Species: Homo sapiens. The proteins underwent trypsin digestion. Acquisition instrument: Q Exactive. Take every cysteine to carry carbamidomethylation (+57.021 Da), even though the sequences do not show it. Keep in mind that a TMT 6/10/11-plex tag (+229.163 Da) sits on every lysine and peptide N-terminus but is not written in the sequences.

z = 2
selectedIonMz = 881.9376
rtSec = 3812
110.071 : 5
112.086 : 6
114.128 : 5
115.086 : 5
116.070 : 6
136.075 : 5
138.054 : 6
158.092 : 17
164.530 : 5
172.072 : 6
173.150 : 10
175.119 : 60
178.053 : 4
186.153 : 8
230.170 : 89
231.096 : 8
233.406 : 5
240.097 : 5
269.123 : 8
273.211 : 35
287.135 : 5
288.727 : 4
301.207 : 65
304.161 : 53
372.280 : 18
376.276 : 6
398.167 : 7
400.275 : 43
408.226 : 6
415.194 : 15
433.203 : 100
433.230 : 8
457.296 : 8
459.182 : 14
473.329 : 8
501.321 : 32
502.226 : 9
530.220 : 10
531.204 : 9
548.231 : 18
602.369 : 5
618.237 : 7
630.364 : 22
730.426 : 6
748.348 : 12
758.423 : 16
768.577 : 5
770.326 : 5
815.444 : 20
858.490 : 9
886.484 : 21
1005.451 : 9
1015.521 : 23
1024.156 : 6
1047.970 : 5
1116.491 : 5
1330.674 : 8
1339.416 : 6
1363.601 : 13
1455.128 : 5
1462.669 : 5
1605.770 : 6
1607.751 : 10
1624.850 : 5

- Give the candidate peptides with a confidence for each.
  1. AVTEQGAELSN[Deamidated]EER (0.99)

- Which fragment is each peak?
  y1: 175.119
y2: 304.161
y3: 433.203
y4: 548.231
y6: 748.348
y9: 1005.451
y12: 1363.601
y13: 1462.669
b1: 301.207
b2: 400.275
b3: 501.321
b4: 630.364
b5: 758.423
b6: 815.444
b7: 886.484
b8: 1015.521
b11: 1330.674
y1-NH3: 158.092
y2-NH3: 287.135
y3-H2O: 415.194
y4-H2O: 530.220
y4-NH3: 531.204
y5-NH3: 618.237
y10-NH3: 1116.491
a1: 273.211
a2: 372.280
a3: 473.329
a4: 602.369
a5: 730.426
a7: 858.490
int TE: 231.096
Imm-R-NH3: 112.086
intact tag: 230.170

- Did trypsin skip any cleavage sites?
  Missed sites: 0.

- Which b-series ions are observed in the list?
  b1, b2, b3, b4, b5, b6, b7, b8 and b11.